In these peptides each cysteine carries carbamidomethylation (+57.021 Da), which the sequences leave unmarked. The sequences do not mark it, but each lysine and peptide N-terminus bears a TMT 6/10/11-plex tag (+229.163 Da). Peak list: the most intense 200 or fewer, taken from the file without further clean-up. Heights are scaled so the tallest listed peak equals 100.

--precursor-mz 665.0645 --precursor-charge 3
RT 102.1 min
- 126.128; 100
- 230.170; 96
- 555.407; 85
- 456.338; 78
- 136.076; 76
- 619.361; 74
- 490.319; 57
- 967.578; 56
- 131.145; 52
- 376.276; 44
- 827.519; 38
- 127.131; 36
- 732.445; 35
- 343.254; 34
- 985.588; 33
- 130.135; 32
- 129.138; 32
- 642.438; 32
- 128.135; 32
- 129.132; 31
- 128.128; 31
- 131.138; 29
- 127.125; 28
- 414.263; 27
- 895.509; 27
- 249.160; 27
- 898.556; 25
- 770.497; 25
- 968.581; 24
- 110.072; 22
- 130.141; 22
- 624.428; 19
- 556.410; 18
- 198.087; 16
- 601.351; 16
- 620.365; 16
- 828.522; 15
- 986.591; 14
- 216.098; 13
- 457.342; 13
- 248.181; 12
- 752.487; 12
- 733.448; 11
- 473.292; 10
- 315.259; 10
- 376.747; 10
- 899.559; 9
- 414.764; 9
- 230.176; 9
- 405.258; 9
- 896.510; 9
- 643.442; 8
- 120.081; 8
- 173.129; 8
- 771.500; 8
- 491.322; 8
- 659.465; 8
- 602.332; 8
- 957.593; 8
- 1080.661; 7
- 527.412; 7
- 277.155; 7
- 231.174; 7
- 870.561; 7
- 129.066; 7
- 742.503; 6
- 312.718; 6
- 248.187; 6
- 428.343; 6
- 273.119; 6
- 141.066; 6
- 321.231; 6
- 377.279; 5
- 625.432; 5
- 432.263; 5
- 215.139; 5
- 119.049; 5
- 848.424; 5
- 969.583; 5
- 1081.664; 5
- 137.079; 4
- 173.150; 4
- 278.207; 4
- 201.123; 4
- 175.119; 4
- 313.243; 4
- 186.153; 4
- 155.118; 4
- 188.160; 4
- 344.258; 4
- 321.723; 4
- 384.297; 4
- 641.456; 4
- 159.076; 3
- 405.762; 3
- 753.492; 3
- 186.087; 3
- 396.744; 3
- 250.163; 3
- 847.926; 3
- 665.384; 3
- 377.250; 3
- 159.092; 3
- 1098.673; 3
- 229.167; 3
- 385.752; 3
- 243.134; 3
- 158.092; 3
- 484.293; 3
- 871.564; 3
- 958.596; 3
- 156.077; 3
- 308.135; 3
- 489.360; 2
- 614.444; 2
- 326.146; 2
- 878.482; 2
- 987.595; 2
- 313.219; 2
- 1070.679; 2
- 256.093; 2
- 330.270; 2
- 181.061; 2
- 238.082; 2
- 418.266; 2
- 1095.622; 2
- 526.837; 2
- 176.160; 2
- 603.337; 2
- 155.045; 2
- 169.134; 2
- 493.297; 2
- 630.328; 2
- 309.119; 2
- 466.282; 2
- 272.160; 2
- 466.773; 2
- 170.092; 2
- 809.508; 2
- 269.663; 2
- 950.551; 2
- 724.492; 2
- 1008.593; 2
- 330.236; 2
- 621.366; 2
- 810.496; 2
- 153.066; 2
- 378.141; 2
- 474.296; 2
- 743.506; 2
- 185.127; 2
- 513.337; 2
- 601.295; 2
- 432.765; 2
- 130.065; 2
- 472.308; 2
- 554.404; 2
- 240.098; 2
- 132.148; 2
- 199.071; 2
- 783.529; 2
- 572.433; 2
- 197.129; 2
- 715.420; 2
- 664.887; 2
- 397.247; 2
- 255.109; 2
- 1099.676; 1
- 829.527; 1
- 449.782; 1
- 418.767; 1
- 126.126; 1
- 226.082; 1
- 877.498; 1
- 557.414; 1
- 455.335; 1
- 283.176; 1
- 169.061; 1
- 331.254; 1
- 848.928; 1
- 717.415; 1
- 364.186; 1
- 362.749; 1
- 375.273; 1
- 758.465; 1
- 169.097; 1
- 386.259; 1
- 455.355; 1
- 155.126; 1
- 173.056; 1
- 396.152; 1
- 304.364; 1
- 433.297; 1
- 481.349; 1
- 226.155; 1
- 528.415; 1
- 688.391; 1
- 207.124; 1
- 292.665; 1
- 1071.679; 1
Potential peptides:
#1 LLVSQGASIYIENK (confidence 99%)
Molecular formula: C85[13C]8H155N19[15N]2O26; Monoisotopic mass: 1992.1661 Da
Assignments:
tag reporter	126.126
tag reporter	126.128
tag reporter	127.125
tag reporter	127.131
tag reporter	128.128
tag reporter	128.135
internal-GA	129.066
tag reporter	129.132
tag reporter	129.138
tag reporter	130.135
tag reporter	130.141
tag reporter	131.138
tag reporter	131.145
tag reporter isotope	132.148
Imm-Y	136.076
Imm-Y isotope	137.079
internal-AS-H2O	141.066
internal-QG-CO	158.092
internal-AS	159.076
internal-SI-CO	173.129
internal-QG	186.087
internal-SQ-H2O	198.087
internal-SI	201.123
internal-IE-CO	215.139
internal-SQ	216.098
intact tag	230.170
intact tag isotope	231.174
internal-IE	243.134
internal-IY-CO	249.160
internal-IY-CO isotope	250.163
internal-SQG-H2O	255.109
internal-ASI	272.160
internal-SQG	273.119
internal-IY	277.155
a1+	315.259
b1+	343.254
b1+ isotope	344.258
internal-SIY	364.186
y1+	376.276
y1+ isotope	377.279
a2+	428.343
b2+	456.338
b2+ isotope	457.342
y2-H2O+	472.308
y2-NH3+	473.292
y2-NH3+ isotope	474.296
y2+	490.319
y2+ isotope	491.322
a3+	527.412
a3+ isotope	528.415
b3+	555.407
b3+ isotope	556.410
b3+ 2nd isotope	557.414
y3-H2O+	601.351
y3-NH3+	602.332
y3-NH3+ isotope	603.337
a4+	614.444
y3+	619.361
y3+ isotope	620.365
y3+ 2nd isotope	621.366
b4-H2O+	624.428
b4-H2O+ isotope	625.432
b4+	642.438
b4+ isotope	643.442
y4-NH3+	715.420
y4+	732.445
y4+ isotope	733.448
a5+	742.503
a5+ isotope	743.506
b5-H2O+	752.487
b5-H2O+ isotope	753.492
b5+	770.497
b5+ isotope	771.500
b6-H2O+	809.508
b6-NH3+	810.496
b6+	827.519
b6+ isotope	828.522
b6+ 2nd isotope	829.527
a7+	870.561
a7+ isotope	871.564
y5-H2O+	877.498
y5-NH3+	878.482
y5+	895.509
y5+ isotope	896.510
b7+	898.556
b7+ isotope	899.559
a8+	957.593
a8+ isotope	958.596
b8-H2O+	967.578
b8-H2O+ isotope	968.581
b8-H2O+ 2nd isotope	969.583
b8+	985.588
b8+ isotope	986.591
b8+ 2nd isotope	987.595
y6+	1008.593
a9+	1070.679
a9+ isotope	1071.679
b9-H2O+	1080.661
b9-H2O+ isotope	1081.664
y7+	1095.622
b9+	1098.673
b9+ isotope	1099.676

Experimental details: The sample was sourced from Homo sapiens. Experimental condition: run type: fraction series; material: cells; fraction: 6. The digestion used trypsin. Acquisition: HCD on Q Exactive HF.